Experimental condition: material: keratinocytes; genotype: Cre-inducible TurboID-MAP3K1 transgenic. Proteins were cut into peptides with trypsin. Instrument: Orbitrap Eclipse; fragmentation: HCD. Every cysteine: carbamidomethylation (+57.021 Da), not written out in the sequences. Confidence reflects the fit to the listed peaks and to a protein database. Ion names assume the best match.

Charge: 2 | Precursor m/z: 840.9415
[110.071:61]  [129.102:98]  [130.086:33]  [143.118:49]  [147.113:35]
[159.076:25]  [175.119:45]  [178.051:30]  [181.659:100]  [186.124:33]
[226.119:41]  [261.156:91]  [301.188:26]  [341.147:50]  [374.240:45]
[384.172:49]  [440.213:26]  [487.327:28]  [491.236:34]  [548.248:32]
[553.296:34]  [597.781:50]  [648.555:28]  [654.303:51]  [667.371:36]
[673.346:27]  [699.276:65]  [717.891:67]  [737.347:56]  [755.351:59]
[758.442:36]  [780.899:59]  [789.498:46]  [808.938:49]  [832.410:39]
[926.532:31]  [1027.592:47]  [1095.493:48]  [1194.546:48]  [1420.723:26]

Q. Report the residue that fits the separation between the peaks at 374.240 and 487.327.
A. They sit 113.087 apart, and that matches leucine or isoleucine (L/I) (residue mass 113.084).

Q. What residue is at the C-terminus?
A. Lysine, symbol K.

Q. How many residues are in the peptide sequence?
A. It contains 15 residues.

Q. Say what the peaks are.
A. {"147.113": "y1", "261.156": "y2", "374.240": "y3", "487.327": "y4", "926.532": "y8", "1027.592": "y9", "717.891": "y13^2+", "384.172": "b3", "654.303": "b6", "755.351": "b7", "491.236": "b9^2+", "1095.493": "b10", "548.248": "b10^2+", "1194.546": "b11", "597.781": "b11^2+", "1420.723": "b13", "129.102": "y1-H2O", "130.086": "y1-NH3", "737.347": "b7-H2O", "808.938": "precursor-CH4SO^2+", "341.147": "PEN internal", "440.213": "PENV internal", "553.296": "PENVI internal", "110.071": "immonium H"}

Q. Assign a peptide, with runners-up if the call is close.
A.
1) M(ox)VHGNVTPENVILNK: 99%

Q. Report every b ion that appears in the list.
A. b3, b6, b7, b9, b10, b11 and b13.

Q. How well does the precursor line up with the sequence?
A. m/z calculated: 840.9405. Resulting error: +1.2 ppm.

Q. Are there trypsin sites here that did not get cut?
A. No, none.

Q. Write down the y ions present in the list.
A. y1, y2, y3, y4, y8, y9 and y13.